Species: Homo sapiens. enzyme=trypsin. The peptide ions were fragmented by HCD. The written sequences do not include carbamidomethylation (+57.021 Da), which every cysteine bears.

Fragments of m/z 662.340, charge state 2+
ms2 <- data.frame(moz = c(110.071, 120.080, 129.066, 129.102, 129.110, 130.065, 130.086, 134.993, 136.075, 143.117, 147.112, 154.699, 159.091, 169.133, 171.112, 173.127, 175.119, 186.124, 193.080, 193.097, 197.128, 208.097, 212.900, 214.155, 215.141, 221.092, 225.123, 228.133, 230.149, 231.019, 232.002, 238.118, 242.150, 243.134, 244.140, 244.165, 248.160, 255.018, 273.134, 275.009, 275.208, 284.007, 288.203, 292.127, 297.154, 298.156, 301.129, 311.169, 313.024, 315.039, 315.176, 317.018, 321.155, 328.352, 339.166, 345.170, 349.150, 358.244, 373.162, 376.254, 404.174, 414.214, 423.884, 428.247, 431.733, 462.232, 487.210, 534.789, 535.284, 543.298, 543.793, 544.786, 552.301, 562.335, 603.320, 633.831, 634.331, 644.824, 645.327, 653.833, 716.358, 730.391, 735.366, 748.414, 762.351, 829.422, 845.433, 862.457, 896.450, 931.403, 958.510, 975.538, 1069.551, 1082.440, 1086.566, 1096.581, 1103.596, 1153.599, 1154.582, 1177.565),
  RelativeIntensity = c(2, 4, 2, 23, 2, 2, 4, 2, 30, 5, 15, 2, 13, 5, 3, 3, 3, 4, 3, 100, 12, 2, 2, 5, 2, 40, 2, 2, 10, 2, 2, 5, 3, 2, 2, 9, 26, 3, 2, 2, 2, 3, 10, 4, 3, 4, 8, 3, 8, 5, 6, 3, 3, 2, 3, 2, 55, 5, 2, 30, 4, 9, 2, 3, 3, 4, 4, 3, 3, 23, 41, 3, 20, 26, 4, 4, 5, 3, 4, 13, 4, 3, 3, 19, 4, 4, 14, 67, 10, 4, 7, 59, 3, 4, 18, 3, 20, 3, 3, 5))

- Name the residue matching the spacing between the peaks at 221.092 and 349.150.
  The difference is 128.058, which corresponds to glutamine (Q), residue mass 128.059.

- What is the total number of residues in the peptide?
  It has 10 residues.

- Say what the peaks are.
  147.112	y1 +K
248.160	y2 +T
376.254	y3 +K
562.335	y4 +W
748.414	y5 +W
862.457	y6 +N
431.733	y6++
975.538	y7 +I
1103.596	y8 +Q
552.301	y8++
633.831	y9++ +Y
221.092	b2 +GY
349.150	b3 +Q
462.232	b4 +I
762.351	b6 +NW
1177.565	b9 +WKT
129.102	y1-H2O
130.086	y1-NH3
230.149	y2-H2O
358.244	y3-H2O
730.391	y5-H2O
845.433	y6-NH3
958.510	y7-NH3
1086.566	y8-NH3
543.298	y8-H2O++
543.793	y8-NH3++
931.403	b7-NH3
193.097	a2
321.155	a3
653.833	precursor-NH3++
214.155	int QI-CO
228.133	int IN
242.150	int QI
273.134	int NW-CO
292.127	int YQ
301.129	int NW
345.170	int WW-CO
373.162	int WW
414.214	int INW
487.210	int NWW
136.075	immonium Y
159.091	immonium W
634.331	y9++ isotope

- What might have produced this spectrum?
  * GYQINWWKTK [0.90]